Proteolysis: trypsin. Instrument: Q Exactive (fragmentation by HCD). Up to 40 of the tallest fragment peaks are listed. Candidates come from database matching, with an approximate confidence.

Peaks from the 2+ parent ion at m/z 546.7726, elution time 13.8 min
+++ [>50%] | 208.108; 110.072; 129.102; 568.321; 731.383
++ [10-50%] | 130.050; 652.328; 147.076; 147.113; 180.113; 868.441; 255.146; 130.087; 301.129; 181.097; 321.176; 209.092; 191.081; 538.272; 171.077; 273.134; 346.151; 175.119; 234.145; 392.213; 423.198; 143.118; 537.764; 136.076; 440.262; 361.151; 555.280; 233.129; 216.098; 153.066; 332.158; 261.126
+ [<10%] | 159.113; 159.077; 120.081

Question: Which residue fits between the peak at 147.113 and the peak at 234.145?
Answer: The residue mass of serine (S) is 87.032, which matches the gap of 87.032.

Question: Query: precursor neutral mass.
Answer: 1091.531 Da. Working: subtract the proton mass 1.00728 from the m/z, then multiply by 2.

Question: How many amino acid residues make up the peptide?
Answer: A total of 10 residues.

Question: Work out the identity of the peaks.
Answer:
147.113,y1+ +K
234.145,y2+ +S
321.176,y3+ +S
392.213,y4+ +A
555.280,y5+ +Y
652.328,y6+ +P
129.102,y1-H2O+
130.087,y1-NH3+
208.108,b2-H2O+
209.092,b2-NH3+
423.198,b4-H2O+
537.764,p-H2O++
332.158,int. PYA
136.076,Y immonium

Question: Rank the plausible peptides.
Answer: QPTNPYASSK
Assignment confidence: 90%
Could also be: none close